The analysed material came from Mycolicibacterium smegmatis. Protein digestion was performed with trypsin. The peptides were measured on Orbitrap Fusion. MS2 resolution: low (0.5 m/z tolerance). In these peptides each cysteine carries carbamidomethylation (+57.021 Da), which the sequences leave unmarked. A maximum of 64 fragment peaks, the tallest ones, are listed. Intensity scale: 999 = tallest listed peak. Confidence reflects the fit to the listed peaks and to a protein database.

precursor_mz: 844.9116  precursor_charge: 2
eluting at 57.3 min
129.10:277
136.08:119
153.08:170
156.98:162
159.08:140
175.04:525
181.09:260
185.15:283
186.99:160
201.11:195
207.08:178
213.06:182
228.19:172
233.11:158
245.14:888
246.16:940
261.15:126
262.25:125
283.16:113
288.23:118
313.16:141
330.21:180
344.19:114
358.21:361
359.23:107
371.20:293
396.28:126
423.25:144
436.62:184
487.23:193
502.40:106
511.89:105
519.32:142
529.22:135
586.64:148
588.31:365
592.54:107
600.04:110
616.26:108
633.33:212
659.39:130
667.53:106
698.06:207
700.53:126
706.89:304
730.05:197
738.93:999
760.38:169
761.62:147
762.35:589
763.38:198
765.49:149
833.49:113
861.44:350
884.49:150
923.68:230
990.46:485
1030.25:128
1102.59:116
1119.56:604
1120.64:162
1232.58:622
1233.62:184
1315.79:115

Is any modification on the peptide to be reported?
Yes. Modification(s): oxidation on M4.

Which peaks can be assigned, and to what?
m/z 175.04: y1
m/z 185.15: a2
m/z 213.06: b2
m/z 228.19: y2-H2O
m/z 246.16: y2
m/z 344.19: y3-NH3
m/z 519.32: y5
m/z 616.26: y6-NH3
m/z 633.33: y6
m/z 738.93: y13++
m/z 762.35: y7
m/z 763.38: y7 M+1
m/z 861.44: y8
m/z 990.46: y9
m/z 1119.56: y10
m/z 1120.64: y10 M+1
m/z 1232.58: y11
m/z 1233.62: y11 M+1

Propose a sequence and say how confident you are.
VLPM[+15.9949]IEEVENTGDAR
Posterior probability: 0.99
Next best: none in contention

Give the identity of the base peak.
m/z 738.93 = y13++; the last 13 residues (PMIEEVENTGDAR), charge 2+.

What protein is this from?
citrate synthase (unknown stereospecificity) (MSMEG_5676, A0R421), residues 218 to 232.

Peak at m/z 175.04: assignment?
m/z 175.04 corresponds to y1, i.e. the last residue (R), charge 1+.

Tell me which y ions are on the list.
y1, y2, y5, y6, y7, y8, y9, y10, y11 and y13.